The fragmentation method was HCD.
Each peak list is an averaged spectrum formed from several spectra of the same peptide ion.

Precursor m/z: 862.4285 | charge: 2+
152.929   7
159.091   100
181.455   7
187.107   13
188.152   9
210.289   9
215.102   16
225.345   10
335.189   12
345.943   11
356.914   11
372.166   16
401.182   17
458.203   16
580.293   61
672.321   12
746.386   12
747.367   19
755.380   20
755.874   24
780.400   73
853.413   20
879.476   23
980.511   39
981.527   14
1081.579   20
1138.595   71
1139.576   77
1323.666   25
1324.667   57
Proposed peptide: DVWGQGTTVTVSSASTK (prob. 0.99)
Explained intensity: 64% | Order taken from the database: D1-V2, T10-V11, S12-A14, S15-K17
Explained peaks: 335.189 y3 +STK | 580.293 y6 +SSA | 780.400 y8 +TV | 879.476 y9 +V | 1081.579 y11 +TT | 1138.595 y12 +G | 1323.666 y14 +GQ | 755.380 y15++ +W | 215.102 b2 +DV | 401.182 b3 +W | 458.203 b4 +G | 187.107 a2 | 853.413 p-H2O++ | 372.166 internal WGQ | 159.091 imm. W | 755.874 y15++ 13C